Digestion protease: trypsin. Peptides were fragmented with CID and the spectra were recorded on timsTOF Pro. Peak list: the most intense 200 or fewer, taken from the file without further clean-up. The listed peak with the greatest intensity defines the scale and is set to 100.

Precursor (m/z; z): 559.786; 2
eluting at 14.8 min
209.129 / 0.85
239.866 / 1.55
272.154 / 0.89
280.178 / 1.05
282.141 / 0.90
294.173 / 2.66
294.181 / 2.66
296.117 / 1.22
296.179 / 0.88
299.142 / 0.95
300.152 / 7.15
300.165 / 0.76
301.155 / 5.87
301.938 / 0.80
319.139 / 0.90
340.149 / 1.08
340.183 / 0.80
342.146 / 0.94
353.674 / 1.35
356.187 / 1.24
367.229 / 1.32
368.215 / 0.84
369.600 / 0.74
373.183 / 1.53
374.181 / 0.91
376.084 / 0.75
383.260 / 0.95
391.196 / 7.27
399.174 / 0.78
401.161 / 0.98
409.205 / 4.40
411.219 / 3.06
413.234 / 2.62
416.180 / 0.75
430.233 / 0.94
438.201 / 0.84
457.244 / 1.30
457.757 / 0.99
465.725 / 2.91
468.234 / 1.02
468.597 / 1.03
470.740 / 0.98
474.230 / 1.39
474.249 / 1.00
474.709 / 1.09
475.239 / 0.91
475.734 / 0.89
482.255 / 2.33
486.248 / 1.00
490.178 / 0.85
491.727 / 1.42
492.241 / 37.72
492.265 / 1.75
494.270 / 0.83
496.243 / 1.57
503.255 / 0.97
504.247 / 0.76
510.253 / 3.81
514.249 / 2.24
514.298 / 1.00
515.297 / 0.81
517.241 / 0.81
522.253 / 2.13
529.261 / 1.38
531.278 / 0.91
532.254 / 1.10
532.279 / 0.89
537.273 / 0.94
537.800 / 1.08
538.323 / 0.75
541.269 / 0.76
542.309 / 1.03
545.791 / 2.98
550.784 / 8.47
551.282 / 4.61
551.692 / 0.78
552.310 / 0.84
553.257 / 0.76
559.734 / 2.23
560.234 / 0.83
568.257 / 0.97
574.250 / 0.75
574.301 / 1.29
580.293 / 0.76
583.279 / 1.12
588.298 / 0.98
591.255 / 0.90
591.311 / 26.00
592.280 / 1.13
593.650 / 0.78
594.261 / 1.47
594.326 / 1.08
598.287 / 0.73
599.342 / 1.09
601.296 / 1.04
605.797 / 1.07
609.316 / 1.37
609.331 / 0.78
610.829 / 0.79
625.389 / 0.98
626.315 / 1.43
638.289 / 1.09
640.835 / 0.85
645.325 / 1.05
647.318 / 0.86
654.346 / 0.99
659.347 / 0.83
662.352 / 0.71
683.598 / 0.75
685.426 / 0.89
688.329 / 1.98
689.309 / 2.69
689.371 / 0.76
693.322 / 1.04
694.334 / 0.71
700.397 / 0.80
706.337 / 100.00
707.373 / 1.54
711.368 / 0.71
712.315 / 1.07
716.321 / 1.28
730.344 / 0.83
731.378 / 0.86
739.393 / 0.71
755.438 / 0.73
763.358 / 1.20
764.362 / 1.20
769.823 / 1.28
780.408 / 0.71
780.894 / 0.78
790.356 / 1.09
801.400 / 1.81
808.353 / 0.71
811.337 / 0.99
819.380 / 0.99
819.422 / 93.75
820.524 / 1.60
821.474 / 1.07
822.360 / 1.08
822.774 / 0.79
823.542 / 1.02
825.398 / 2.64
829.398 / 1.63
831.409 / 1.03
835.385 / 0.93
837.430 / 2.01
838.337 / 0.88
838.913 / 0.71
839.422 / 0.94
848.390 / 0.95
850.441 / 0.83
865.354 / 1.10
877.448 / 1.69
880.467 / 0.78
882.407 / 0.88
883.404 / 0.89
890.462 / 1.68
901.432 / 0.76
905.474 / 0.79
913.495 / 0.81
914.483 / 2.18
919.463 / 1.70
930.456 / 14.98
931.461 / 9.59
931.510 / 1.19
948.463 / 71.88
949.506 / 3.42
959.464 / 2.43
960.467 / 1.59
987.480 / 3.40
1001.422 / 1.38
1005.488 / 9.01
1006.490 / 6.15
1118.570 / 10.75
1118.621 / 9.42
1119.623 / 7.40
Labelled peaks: 294.181: y2, 409.205: y3, 492.241: y4, 591.311: y5, 706.337: y6, 353.674: y6^2, 819.422: y7, 948.463: y8, 531.278: y9^2, 300.152: b3, 413.234: b4, 825.398: b8, 391.196: y3-18, 474.230: y4-18, 688.329: y6-18, 689.309: y6-17, 801.400: y7-18, 930.456: y8-18, 465.725: y8-18^2, 282.141: b3-18, 510.253: b5-18, 609.316: b6-18, 272.154: a3, 550.784: precursor-18^2, 1118.570: precursor, 411.219: int. IDVT[-18.0106], 551.282: precursor-18^2 iso1, 931.461: y8-18 iso1
Interpretation: GLEIDVT[-18.0106]DFK (45%); else GLEIDVTD[-18.0106]FK (40%)
Same sequence; the site is what is uncertain.